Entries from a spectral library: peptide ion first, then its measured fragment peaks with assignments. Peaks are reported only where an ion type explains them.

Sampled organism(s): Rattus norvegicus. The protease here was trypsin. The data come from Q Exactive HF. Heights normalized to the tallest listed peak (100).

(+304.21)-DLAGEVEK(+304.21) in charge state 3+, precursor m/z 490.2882
m=159.076;h=3.0 [internal-GE-CO]
m=187.071;h=20.5 [internal-GE]
m=201.123;h=10.6 [internal-EV-CO]
m=211.108;h=1.1 [internal-EV-H2O]
m=226.164;h=4.2 [y1++]
m=229.118;h=5.5 [internal-EV]
m=258.108;h=1.9 [internal-AGE]
m=305.214;h=11.3 [intact tag]
m=340.219;h=1.1 [y3++]
m=420.241;h=34.0 [b1]
m=451.320;h=70.2 [y1]
m=505.330;h=5.6 [a2]
m=533.325;h=50.8 [b2]
m=562.352;h=30.4 [y2-H2O]
m=576.368;h=6.2 [a3]
m=580.362;h=80.5 [y2]
m=604.362;h=46.6 [b3]
m=633.388;h=1.8 [a4]
m=661.384;h=74.6 [b4]
m=679.431;h=18.4 [y3]
m=762.431;h=25.2 [a5]
m=790.426;h=100.0 [b5]
m=861.498;h=1.6 [a6]
m=865.495;h=1.9 [y5]
m=889.494;h=3.6 [b6]
Match probability: 0.99

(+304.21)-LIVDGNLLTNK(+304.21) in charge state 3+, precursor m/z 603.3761
m=145.061;h=1.3 [internal-DG-CO]
m=172.072;h=3.9 [internal-GN]
m=173.056;h=3.2 [internal-DG]
m=187.144;h=1.9 [internal-LT-CO]
m=199.181;h=2.1 [internal-LL-CO]
m=215.103;h=6.6 [internal-VD]
m=215.139;h=2.9 [internal-LT]
m=216.098;h=1.3 [internal-TN]
m=227.176;h=1.2 [internal-LL]
m=272.124;h=1.1 [internal-VDG]
m=287.099;h=7.0 [internal-DGN]
m=305.215;h=11.8 [intact tag]
m=328.187;h=1.4 [internal-IVD]
m=386.167;h=1.7 [internal-VDGN]
m=390.304;h=3.7 [a1]
m=418.299;h=23.7 [b1]
m=451.320;h=24.9 [y1]
m=503.388;h=2.1 [a2]
m=531.383;h=54.3 [b2]
m=548.336;h=4.9 [y2-NH3]
m=565.363;h=31.5 [y2]
m=630.451;h=39.4 [b3]
m=648.401;h=2.2 [y3-H2O]
m=649.382;h=5.4 [y3-NH3]
m=666.411;h=63.4 [y3]
m=745.478;h=29.4 [b4]
m=761.484;h=4.2 [y4-H2O]
m=762.467;h=1.7 [y4-NH3]
m=779.495;h=15.4 [y4]
m=802.499;h=33.3 [b5]
m=888.548;h=14.6 [a6]
m=898.529;h=3.7 [b6-H2O]
m=916.542;h=100.0 [b6]
m=1001.632;h=4.2 [a7]
m=1011.612;h=3.0 [b7-H2O]
m=1029.627;h=27.6 [b7]
m=1226.731;h=1.8 [b9-NH3]
m=1243.761;h=1.9 [b9]
Match probability: 0.99